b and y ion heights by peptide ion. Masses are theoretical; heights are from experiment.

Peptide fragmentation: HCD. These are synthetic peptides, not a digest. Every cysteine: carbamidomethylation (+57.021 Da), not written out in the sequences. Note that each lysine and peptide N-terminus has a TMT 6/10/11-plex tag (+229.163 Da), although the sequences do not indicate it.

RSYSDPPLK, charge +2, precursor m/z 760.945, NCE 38
376.28	11	y1
386.27	5	b1
489.36	2	y2
586.41	12	y3
683.47	90	y4
723.40	2	b4
838.43	100	b5

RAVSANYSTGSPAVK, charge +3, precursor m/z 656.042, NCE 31
322.22	58	y4 2+
365.74	6	y5 2+
376.28	30	y1
414.75	12	b6 2+
475.34	27	y2
496.28	21	b7 2+
539.80	31	b8 2+
546.38	22	y3
556.38	1	b3
590.32	23	b9 2+
618.83	40	b10 2+
643.43	100	y4
662.35	80	b11 2+
710.87	3	b12 2+
714.45	2	b5
730.47	13	y5
746.39	13	b13 2+
787.49	26	y6
795.93	5	b14 2+
828.49	10	b6
888.54	16	y7
975.57	10	y8
991.55	7	b7
1078.58	7	b8
1138.63	1	y9
1179.63	4	b9
1236.65	7	b10
1323.71	20	y11

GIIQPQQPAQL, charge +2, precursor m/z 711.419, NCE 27
260.16	20	y2
331.20	6	y3
400.28	4	b2
428.25	84	y4
513.36	13	b3
556.31	7	y5
641.42	77	b4
684.37	3	y6
781.42	14	y7
866.53	20	b6
909.48	2	y8
994.59	100	b7
1162.68	13	b9

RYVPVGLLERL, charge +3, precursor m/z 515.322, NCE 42
132.10	6	y1
193.64	60	b1 2+
275.17	41	b2 2+
288.20	25	y2
324.71	28	b3 2+
350.72	2	y6 2+
373.23	68	b4 2+
386.27	25	b1
417.25	29	y3
422.77	17	b5 2+
448.78	2	y8 2+
451.28	52	b6 2+
507.82	52	b7 2+
530.33	39	y4
549.33	13	b2
564.36	21	b8 2+
628.88	17	b9 2+
643.41	13	y5
648.40	18	b3
700.44	100	y6
745.46	3	b4
799.50	29	y7
896.56	36	y8
901.55	22	b6
995.62	3	y9
1014.63	10	b7
1158.69	2	y10